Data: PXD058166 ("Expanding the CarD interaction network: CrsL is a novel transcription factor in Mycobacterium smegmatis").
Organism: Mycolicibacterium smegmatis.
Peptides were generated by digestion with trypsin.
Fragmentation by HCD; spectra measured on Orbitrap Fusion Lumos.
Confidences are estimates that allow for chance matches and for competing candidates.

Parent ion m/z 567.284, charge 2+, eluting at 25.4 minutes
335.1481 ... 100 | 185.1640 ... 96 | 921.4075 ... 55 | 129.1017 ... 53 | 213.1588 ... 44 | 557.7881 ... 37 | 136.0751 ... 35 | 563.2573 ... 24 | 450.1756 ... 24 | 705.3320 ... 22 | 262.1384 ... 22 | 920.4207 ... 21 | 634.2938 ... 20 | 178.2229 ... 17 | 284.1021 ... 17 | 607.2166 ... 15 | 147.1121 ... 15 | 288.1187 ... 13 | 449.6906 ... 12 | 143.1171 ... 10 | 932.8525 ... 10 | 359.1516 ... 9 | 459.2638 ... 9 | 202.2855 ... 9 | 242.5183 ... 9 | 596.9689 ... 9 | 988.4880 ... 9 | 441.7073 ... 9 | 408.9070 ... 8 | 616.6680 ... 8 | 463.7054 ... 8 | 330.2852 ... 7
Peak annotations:
ion	m/z
y2 +C(cam)R	335.15
y3 +N(deam)	450.18
y4 +I	563.26
y5 +A	634.29
y6 +A	705.33
y8 +TD	921.41
b2 +VL	213.16
a2	185.16
internal TDA	288.12
internal TDAA	359.15
Best match: VLTDAAIN(deam)C(cam)R, 99%
Elemental formula: C46H80N14O17S
Calculated monoisotopic mass: 1132.5547 Da
Explained intensity: 54%
Bonds covered: 6 of 9
Organism: Mycolicibacterium smegmatis